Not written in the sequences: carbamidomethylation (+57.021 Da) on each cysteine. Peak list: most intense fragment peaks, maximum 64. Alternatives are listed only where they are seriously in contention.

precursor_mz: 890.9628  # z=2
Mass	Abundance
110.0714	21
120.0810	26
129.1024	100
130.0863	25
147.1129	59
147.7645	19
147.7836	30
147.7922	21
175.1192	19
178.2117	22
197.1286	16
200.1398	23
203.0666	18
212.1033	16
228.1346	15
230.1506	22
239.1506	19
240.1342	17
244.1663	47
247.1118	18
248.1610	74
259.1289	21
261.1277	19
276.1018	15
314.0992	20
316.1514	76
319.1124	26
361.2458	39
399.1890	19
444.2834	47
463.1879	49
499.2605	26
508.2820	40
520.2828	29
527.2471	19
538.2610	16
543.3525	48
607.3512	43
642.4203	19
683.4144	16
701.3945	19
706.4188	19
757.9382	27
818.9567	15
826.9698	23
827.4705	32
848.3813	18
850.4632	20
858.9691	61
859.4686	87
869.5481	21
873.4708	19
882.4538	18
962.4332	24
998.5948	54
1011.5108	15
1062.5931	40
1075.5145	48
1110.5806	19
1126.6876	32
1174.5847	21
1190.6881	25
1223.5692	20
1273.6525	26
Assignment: SDLM[Oxidation]QKENIVVM[Oxidation]LTK, 99%
Formula: C75H133N19O26S2 | Intensity explained: 65% | Cleavages seen: 13 of 14 | Residues whose order the peaks leave open: S1-D2
Peak assignments:
129.1024 y1-H2O
859.4686 p-CH4SO^2 iso1
316.1514 b3
248.1610 y2
858.9691 p-CH4SO^2
147.1129 y1
998.5948 y9-CH4SO
463.1879 b4
543.3525 y5-CH4SO
1075.5145 b9
444.2834 y4-CH4SO
607.3512 y5
1062.5931 y9
508.2820 y4
361.2458 y3
1126.6876 y10-CH4SO
1273.6525 b11
1190.6881 y10
130.0863 y1-NH3
962.4332 b8
230.1506 y2-H2O
869.5481 y8-CH4SO
1174.5847 b10
706.4188 y6
527.2471 b5-CH4SO
642.4203 y6-CH4SO
1110.5806 b10-CH4SO
399.1890 b4-CH4SO
848.3813 b7
882.4538 p-NH3^2
203.0666 b2
538.2610 b9^2
1011.5108 b9-CH4SO

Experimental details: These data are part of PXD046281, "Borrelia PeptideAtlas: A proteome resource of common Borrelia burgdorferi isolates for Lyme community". Species of origin: Borreliella burgdorferi. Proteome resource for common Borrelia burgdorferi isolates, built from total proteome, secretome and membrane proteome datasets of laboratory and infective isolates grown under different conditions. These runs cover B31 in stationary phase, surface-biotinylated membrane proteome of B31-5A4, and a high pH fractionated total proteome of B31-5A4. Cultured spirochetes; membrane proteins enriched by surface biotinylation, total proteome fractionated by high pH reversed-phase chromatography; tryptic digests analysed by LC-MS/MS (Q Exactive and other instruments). Experimental condition: run type: fraction series; strain: B31-5A4; extract: total proteome, high pH reversed-phase fractionation; fraction: fraction 8.